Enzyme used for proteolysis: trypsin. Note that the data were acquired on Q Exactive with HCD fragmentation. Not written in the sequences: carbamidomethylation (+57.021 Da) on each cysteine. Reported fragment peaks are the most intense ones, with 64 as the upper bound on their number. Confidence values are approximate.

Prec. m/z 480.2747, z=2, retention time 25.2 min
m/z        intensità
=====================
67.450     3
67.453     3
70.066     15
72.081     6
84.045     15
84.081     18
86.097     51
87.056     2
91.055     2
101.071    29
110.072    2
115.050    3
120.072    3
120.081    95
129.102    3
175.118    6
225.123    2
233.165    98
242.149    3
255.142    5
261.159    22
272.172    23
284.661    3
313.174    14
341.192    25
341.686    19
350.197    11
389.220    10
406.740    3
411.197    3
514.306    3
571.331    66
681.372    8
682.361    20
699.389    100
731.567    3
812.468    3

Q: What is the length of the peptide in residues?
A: 7 residues.

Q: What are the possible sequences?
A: FLQGK[+114.0429]PR
Match confidence: 99%

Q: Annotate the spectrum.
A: 175.118 y1, 272.172 y2, 514.306 y3, 571.331 y4, 699.389 y5, 350.197 y5 2+, 812.468 y6, 406.740 y6 2+, 261.159 b2, 389.220 b3, 255.142 y2-NH3, 682.361 y5-NH3, 341.686 y5-NH3 2+, 233.165 a2, 242.149 int. LQ, 70.066 P immonium, 84.045 Q-NH3 immonium, 86.097 L/I immonium, 101.071 Q immonium, 120.081 F immonium

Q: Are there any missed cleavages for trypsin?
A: No missed sites.

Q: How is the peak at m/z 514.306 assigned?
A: mz=514.306; ion=y3; description=the last 3 residues (KPR), charge 1+